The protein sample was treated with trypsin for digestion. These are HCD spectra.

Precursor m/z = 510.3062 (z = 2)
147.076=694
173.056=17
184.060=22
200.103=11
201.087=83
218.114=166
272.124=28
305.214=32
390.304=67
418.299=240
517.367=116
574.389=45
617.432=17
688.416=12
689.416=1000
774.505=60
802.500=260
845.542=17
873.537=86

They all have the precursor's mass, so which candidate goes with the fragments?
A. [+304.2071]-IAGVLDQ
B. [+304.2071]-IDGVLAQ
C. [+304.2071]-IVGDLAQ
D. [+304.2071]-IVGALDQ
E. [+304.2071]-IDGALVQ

C ([+304.2071]-IVGDLAQ). b and y ion matches: 3 for A, 6 for B, 8 for C, 5 for D and 3 for E.

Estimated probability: 0.99
Annotation: 147.08 [y1], 218.11 [y2], 418.30 [b1], 517.37 [b2], 574.39 [b3], 689.42 [b4], 802.50 [b5], 873.54 [b6], 200.10 [y2-H2O], 201.09 [y2-NH3], 390.30 [a1], 774.51 [a5], 845.54 [a6], 173.06 [internal GD], 272.12 [internal VGD], 305.21 [cleaved tag]